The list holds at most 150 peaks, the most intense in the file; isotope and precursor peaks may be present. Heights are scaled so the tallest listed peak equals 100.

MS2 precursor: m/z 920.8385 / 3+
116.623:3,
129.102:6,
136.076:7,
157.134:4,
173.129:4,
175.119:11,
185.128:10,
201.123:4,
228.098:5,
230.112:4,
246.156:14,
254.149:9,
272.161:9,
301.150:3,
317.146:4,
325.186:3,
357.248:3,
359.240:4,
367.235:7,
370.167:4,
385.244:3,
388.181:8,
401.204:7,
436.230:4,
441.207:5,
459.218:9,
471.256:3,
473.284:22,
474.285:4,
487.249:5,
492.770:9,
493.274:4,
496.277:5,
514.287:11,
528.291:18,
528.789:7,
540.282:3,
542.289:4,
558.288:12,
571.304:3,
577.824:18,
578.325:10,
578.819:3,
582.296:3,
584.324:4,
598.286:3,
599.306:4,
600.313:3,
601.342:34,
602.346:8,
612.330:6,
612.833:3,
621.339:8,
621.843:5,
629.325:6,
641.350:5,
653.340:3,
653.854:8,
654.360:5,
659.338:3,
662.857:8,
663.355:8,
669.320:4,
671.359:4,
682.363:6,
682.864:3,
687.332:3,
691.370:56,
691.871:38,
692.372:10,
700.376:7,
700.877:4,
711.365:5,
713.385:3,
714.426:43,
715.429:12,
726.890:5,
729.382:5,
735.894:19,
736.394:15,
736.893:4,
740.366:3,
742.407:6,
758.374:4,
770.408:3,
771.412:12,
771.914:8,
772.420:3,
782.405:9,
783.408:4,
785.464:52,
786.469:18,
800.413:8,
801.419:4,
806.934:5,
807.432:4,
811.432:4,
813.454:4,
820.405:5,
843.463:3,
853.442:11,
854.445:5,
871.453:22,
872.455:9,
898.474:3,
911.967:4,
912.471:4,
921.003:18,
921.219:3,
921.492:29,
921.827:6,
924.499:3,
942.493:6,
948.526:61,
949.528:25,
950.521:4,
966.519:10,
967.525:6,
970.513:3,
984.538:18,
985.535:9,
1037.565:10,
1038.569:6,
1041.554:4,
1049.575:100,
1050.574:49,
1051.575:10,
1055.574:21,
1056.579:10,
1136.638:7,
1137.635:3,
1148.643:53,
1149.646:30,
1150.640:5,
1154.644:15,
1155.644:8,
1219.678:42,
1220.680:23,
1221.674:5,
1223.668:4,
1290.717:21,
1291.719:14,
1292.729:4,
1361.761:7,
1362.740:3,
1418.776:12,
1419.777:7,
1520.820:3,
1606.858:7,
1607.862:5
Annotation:
175.119: y1
246.156: y2
359.240: y3
473.284: y4
601.342: y5
714.426: y6
785.464: y7
948.526: y8
1049.575: y9
1148.643: y10
1219.678: y11
1290.717: y12
1361.761: y13
1418.776: y14
1606.858: y16
185.128: b2
272.161: b3
385.244: b4
514.287: b5
571.304: b6
729.382: b8
800.413: b9
871.453: b10
984.538: b11
1055.574: b12
1154.644: b13
254.149: b3-H2O
367.235: b4-H2O
496.277: b5-H2O
711.365: b8-H2O
782.405: b9-H2O
853.442: b10-H2O
966.519: b11-H2O
1037.565: b12-H2O
1136.638: b13-H2O
1223.668: b14-H2O
157.134: a2
357.248: a4
772.420: a9
843.463: a10
173.129: internal SL-CO
201.123: internal SL
230.112: internal GTA
301.150: internal GTAA
317.146: internal STGA
401.204: internal ASLE
136.076: immonium Y
474.285: y4 isotope
602.346: y5 isotope
715.429: y6 isotope
783.408: b9-H2O isotope
786.469: y7 isotope
801.419: b9 isotope
854.445: b10-H2O isotope
872.455: b10 isotope
949.528: y8 isotope
967.525: b11-H2O isotope
985.535: b11 isotope
1038.569: b12-H2O isotope
1050.574: y9 isotope
1051.575: y9 2nd isotope
1056.579: b12 isotope
1137.635: b13-H2O isotope
1149.646: y10 isotope
1150.640: y10 2nd isotope
1155.644: b13 isotope
1220.680: y11 isotope
1221.674: y11 2nd isotope
1291.719: y12 isotope
1292.729: y12 2nd isotope
1419.777: y14 isotope
1607.862: y16 isotope
Best candidate: IASLEGGTAALAVSTGAAAVTYAIQNIAR (99%)
PTMs: none; Molecular formula: C120H202N34O40; Calculated mass: 2759.4818 Da; Bond coverage: 25 of 28; Protein: O-acetylhomoserine/O-acetylserine sulfhydrylase (Amuc_2013, B2UP52); Observed mass: 2759.494 Da; Order not fixed by the main ion series: I1-A2, G7-T8, S14-T15

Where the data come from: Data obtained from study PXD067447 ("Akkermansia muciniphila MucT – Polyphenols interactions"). The sample is from Akkermansia muciniphila ATCC BAA-835. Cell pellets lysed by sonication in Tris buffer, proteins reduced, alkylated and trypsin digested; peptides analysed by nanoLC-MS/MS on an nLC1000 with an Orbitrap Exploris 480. Sample details: strain: MucT (ATCC BAA-835); material: cells; medium: basal medium; treatment: vehicle control; time: 12 h. The digestion used trypsin. For these measurements the instrument was Orbitrap Exploris 480 and fragmentation was done by HCD.